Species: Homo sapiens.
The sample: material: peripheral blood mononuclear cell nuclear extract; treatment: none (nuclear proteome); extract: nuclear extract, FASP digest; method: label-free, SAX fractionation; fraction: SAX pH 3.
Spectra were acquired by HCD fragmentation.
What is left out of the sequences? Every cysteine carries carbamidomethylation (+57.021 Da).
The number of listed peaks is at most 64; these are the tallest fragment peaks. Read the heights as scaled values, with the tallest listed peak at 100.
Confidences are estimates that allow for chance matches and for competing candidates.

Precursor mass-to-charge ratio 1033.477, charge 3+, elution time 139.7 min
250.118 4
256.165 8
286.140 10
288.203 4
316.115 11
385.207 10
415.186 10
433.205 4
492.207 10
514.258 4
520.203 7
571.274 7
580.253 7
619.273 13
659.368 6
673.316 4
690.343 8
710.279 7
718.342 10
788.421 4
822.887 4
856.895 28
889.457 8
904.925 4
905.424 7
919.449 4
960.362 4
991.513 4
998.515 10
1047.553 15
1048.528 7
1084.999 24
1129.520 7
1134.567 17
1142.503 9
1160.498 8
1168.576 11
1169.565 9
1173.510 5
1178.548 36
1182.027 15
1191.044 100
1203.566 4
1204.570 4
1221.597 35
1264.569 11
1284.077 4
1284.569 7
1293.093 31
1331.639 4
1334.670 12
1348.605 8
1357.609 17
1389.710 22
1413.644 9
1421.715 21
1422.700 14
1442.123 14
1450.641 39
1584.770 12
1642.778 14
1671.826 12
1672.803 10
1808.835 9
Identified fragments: 256.17 is b_3; 286.14 is int VGE; 288.20 is y_2; 316.12 is int GEE; 385.21 is b_4; 415.19 is int VGEE; 514.26 is b_5; 571.27 is b_6; 659.37 is y_5; 690.34 is a_7; 718.34 is b_7; 788.42 is y_6; 889.46 is y_7; 904.93 is y_16^2; 905.42 is y_16^2 iso1; 1085.00 is y_20^2; 1134.57 is y_10; 1142.50 is y_21^2; 1182.03 is y_22-H2O^2; 1191.04 is y_22^2; 1203.57 is y_11-H2O; 1204.57 is y_11-NH3; 1221.60 is y_11; 1264.57 is y_23^2; 1284.08 is y_24-H2O^2; 1284.57 is y_24-NH3^2; 1293.09 is y_24^2; 1334.67 is y_12; 1348.61 is y_25-H2O^2; 1357.61 is y_25^2; 1421.72 is y_13; 1442.12 is y_27-NH3^2; 1450.64 is y_27^2; 1584.77 is y_14; 1671.83 is y_15; 1808.84 is y_16
Shortlist:
* VVGEEGFPDTGSDHSYSLSSGTTEEELLR (confident, 99%)
PTMs: none; Calculated mass: 3097.4000 Da; Explained intensity: 65%; Protein match: THAP domain-containing protein 11 (THAP11, Q96EK4); Location: 231-259; Neutral mass: 3097.409 Da; Stretches of unproven order: T10-D13, S20-T22, E25-L27, L28-R29